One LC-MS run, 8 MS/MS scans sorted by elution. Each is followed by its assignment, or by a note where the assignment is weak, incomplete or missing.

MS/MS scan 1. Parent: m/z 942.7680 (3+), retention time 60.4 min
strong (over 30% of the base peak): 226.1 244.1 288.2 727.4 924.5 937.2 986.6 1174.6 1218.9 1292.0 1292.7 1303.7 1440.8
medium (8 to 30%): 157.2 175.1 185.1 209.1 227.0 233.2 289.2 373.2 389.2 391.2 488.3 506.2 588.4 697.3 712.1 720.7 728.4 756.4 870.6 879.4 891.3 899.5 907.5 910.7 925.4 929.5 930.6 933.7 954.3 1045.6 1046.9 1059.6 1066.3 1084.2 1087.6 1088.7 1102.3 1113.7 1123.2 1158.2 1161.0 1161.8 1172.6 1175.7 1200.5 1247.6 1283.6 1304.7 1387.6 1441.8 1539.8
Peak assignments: 175.1 is y(1) +R, 288.2 is y(2) +I, 727.4 is y(6), 929.5 is y(8) +TT, 986.6 is y(9) +G, 1087.6 is y(10) +T, 1174.6 is y(11) +S, 1303.7 is y(12) +E, 1440.8 is y(13) +H, 720.7 is y(13)(2+), 1539.8 is y(14) +V, 1066.3 is y(19)(2+), 1161.0 is y(21)(2+) +SC, 1218.9 is y(22)(2+) +D, 1292.0 is y(23)(2+) +F, 244.1 is b(2) +DK, 391.2 is b(3) +F, 506.2 is b(4) +D, 870.6 is b(15)(2+), 157.2 is y(1)-H2O, 226.1 is b(2)-H2O, 373.2 is b(3)-H2O, 488.3 is b(4)-H2O, 728.4 is y(6) 13C, 1088.7 is y(10) 13C, 1175.7 is y(11) 13C, 1304.7 is y(12) 13C, 1441.8 is y(13) 13C
Rank 1: DKFDSCSFDLEVHESTGTTPNIDIR
ID confidence: fairly high

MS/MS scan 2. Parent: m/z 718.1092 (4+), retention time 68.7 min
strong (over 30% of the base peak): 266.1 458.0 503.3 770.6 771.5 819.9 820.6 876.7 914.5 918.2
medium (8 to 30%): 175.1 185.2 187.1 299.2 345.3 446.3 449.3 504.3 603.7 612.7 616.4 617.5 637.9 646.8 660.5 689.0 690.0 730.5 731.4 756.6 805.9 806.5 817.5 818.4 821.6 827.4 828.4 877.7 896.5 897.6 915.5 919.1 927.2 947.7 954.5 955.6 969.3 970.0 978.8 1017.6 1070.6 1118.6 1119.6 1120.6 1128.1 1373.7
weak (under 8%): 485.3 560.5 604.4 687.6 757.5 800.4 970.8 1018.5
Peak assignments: 175.1 is y(1) +R, 345.3 is y(3) +GL, 446.3 is y(4) +T, 503.3 is y(5) +G, 616.4 is y(6) +L, 730.5 is y(7) +N, 817.5 is y(8) +S, 914.5 is y(9) +P, 458.0 is y(9)(2+), 1017.6 is y(10) +C, 1118.6 is y(11) +T, 266.1 is b(3) +AGH, 827.4 is b(7), 660.5 is b(11)(2+), 689.0 is b(12)(2+) +G, 770.6 is b(13)(2+) +Y, 819.9 is b(14)(2+) +V, 876.7 is b(15)(2+) +L, 927.2 is b(16)(2+) +T, 978.8 is b(17)(2+) +C, 1070.6 is b(19)(2+) +PS, 485.3 is y(5)-H2O, 800.4 is y(8)-NH3, 896.5 is y(9)-H2O, 897.6 is y(9)-NH3, 918.2 is b(16)-H2O(2+), 504.3 is y(5) 13C, 617.5 is y(6) 13C, 731.4 is y(7) 13C, 818.4 is y(8) 13C, 915.5 is y(9) 13C, 1018.5 is y(10) 13C, 1119.6 is y(11) 13C
Rank 1: AGHPFMWNQHLGYVLTCPSNLGTGLR
ID confidence: fairly high

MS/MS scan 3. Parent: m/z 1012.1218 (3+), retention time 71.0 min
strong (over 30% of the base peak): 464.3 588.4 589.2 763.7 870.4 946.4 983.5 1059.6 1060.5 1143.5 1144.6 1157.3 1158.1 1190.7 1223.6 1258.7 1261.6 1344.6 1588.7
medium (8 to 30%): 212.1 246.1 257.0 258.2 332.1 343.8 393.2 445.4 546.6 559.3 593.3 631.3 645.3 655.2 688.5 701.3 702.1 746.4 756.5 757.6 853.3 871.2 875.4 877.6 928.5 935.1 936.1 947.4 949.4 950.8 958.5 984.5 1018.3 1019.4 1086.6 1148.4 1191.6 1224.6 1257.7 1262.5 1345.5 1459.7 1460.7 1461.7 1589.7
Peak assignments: 246.1 is y(2) +VK, 393.2 is y(3) +F, 464.3 is y(4) +A, 593.3 is y(5) +E, 756.5 is y(6) +Y, 870.4 is y(7) +N, 983.5 is y(8) +I, 1086.6 is y(9) +C, 1143.5 is y(10) +G, 1257.7 is y(11) +N, 1344.6 is y(12) +S, 1459.7 is y(13) +D, 1588.7 is y(14) +E, 746.4 is b(6), 875.4 is b(7) +E, 1059.6 is b(9) +AL, 1190.7 is b(10) +M, 1261.6 is b(11) +A, 631.3 is b(11)(2+), 946.4 is b(8) or b(17)(2+), 1144.6 is y(10) 13C, 1191.6 is b(10) 13C, 1262.5 is b(11) 13C, 1345.5 is y(12) 13C, 1460.7 is y(13) 13C, 1589.7 is y(14) 13C
Rank 1: MKEEEVEALMAGQEDSNGCINYEAFVK
ID confidence: fairly high

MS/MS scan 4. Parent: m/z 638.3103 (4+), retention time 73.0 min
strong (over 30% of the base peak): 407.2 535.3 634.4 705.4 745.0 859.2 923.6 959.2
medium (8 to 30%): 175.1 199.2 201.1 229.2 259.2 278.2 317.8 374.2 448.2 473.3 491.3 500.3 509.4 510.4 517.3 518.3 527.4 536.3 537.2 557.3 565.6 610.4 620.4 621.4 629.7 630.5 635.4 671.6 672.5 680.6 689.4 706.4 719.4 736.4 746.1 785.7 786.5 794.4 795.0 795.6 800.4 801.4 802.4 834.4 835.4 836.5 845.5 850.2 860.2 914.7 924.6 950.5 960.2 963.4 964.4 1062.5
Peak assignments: 175.1 is y(1) +R, 278.2 is y(2) +C, 407.2 is y(3) +E, 535.3 is y(4) +Q, 634.4 is y(5) +V, 317.8 is y(5)(2+), 705.4 is y(6) +A, 834.4 is y(7) +E, 963.4 is y(8) +E, 1062.5 is y(9) +V, 689.4 is b(6), 802.4 is b(7) +L, 509.4 is b(9)(2+) +SQ, 680.6 is b(12)(2+) +LQT, 745.0 is b(13)(2+) +E, 794.4 is b(14)(2+) +V, 859.2 is b(15)(2+) +E, 923.6 is b(16)(2+) +E, 959.2 is b(17)(2+) +A, 518.3 is y(4)-NH3, 557.3 is b(5)-NH3, 229.2 is a(2), 536.3 is y(4) 13C, 635.4 is y(5) 13C, 706.4 is y(6) 13C, 835.4 is y(7) 13C, 964.4 is y(8) 13C
Rank 1: KKMDADLSQLQTEVEEAVQECR
ID confidence: fairly high

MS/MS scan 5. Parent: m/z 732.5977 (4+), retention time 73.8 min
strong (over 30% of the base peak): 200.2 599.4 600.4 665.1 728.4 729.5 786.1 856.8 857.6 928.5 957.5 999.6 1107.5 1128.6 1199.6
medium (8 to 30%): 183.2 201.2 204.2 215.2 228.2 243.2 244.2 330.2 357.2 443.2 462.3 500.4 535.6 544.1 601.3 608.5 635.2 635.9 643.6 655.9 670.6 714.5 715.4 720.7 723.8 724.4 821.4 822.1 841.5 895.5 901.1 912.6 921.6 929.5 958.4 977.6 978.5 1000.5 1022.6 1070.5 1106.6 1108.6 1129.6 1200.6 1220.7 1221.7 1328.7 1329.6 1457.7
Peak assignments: 204.2 is y(2) +GK, 462.3 is y(4) +EE, 599.4 is y(5) +H, 728.4 is y(6) +E, 841.5 is y(7) +L, 928.5 is y(8) +S, 999.6 is y(9) +A, 500.4 is y(9)(2+), 1128.6 is y(10) +E, 1199.6 is y(11) +A, 1328.7 is y(12) +E, 665.1 is y(12)(2+), 1457.7 is y(13) +E, 786.1 is y(14)(2+) +L, 821.4 is y(15)(2+) +A, 856.8 is y(16)(2+) +A, 977.6 is y(18)(2+) +LQ, 228.2 is b(2) +QV, 357.2 is b(3) +E, 608.5 is b(10)(2+), 724.4 is b(6)-H2O, 957.5 is b(8)-NH3, 1070.5 is b(9)-NH3, 200.2 is a(2), 714.5 is a(6), 929.5 is y(8) 13C, 958.4 is b(8)-NH3 13C, 1129.6 is y(10) 13C, 1200.6 is y(11) 13C, 1329.6 is y(12) 13C
Rank 1: QVEQEKCELQAALEEAEASLEHEEGK
ID confidence: low
Lower-ranked matches: QVEQEKCEIQAALEEAEASLEHEEGK (low)

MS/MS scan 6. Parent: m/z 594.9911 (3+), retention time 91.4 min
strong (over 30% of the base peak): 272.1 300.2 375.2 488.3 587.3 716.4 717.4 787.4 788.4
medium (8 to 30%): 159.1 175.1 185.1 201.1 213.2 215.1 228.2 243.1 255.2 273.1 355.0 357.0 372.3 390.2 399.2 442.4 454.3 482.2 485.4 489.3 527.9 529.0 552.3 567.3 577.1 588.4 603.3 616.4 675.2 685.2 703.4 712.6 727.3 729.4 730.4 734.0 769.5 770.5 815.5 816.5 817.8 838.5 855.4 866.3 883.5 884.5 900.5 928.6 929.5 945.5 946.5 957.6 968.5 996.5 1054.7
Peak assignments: 175.1 is y(1) +R, 375.2 is y(3) +AE, 488.3 is y(4) +I, 587.3 is y(5) +V, 716.4 is y(6) +E, 787.4 is y(7) +A, 900.5 is y(8) +L, 957.6 is y(9) +G, 1054.7 is y(10) +P, 527.9 is y(10)(2+), 300.2 is b(2) +WL, 399.2 is b(3) +V, 729.4 is b(6) +LCN, 883.5 is b(8) +PG, 996.5 is b(9) +L, 272.1 is a(2), 159.1 is Imm-W, 489.3 is y(4) 13C, 588.4 is y(5) 13C, 717.4 is y(6) 13C, 730.4 is b(6) 13C, 788.4 is y(7) 13C, 884.5 is b(8) 13C
Rank 1: WLVLCNPGLAEVIAER
ID confidence: fairly high

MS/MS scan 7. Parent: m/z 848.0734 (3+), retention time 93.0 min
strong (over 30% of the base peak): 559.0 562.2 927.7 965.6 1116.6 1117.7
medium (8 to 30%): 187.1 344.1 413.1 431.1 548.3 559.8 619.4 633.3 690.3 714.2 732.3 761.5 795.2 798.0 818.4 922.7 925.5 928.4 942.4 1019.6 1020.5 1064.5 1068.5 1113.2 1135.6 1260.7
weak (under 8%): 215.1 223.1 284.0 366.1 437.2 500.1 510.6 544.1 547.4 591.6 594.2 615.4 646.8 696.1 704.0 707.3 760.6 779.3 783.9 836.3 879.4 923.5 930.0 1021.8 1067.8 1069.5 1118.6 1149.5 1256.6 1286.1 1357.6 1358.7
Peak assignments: 547.4 is y(4), 922.7 is y(7) +FEV, 1019.6 is y(8) +P, 510.6 is y(8)(2+), 1116.6 is y(9) +P, 559.0 is y(9)(2+), 366.1 is b(3) +YSD, 594.2 is b(5) +VE, 707.3 is b(6) +L, 836.3 is b(7) +E, 1068.5 is b(9) +CE, 714.2 is b(13)(2+), 1358.7 is y(12)-NH3, 818.4 is b(7)-H2O, 1149.5 is b(10)-H2O, 223.1 is a(2), 923.5 is y(7) 13C, 1069.5 is b(9) 13C, 1117.7 is y(9) 13C
Rank 1: YSDVELECEVTGTPPFEVTWLK
ID confidence: fairly high

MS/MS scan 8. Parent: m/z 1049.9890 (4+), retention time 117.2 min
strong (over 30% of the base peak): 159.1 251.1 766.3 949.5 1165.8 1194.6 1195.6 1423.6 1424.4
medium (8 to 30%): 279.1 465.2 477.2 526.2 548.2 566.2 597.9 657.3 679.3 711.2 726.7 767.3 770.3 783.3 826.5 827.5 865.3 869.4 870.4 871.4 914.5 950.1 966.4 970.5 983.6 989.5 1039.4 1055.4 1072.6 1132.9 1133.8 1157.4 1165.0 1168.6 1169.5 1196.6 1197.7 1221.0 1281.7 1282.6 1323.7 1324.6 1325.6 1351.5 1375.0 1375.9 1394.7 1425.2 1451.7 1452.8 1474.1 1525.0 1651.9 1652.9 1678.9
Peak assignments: 477.2 is y(4), 679.3 is y(6) +SD, 766.3 is y(7) +S, 865.3 is y(8) +V, 966.4 is y(9) +T, 1194.6 is y(11) +PM, 597.9 is y(11)(2+), 1323.7 is y(12) +E, 1451.7 is y(13) +K, 1375.9 is y(24)(2+), 950.1 is y(25)(3+) +P, 279.1 is b(2) +DY, 465.2 is b(3) +W, 566.2 is b(4) +T, 548.2 is b(4)-H2O, 711.2 is b(5)-H2O, 251.1 is a(2), 159.1 is Imm-W, 767.3 is y(7) 13C, 1195.6 is y(11) 13C, 1324.6 is y(12) 13C, 1452.8 is y(13) 13C
Rank 1: DYWTYQGSFTTPPCEECIVWLLLKEPMTVSSDQMAK
ID confidence: fairly high

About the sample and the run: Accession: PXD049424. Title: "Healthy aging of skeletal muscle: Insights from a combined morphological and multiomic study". The origin of the sample is Homo sapiens. Cryosections lysed in SDS buffer with sonication, reduced (TCEP), alkylated (IAA), S-Trap trypsin digestion; nano-LC C18 120 min gradient, DIA acquisition on Orbitrap with iRT standards; MaxQuant library-based LFQ. Sample details: material: skeletal muscle biopsy; clinical group: healthy (no neuromuscular disorder); extract: whole tissue protein lysate, tryptic digest. Enzymatic digestion was performed using trypsin. Recorded with HCD fragmentation (instrument: Orbitrap Fusion Lumos). Fragment tolerance: 0.5 m/z.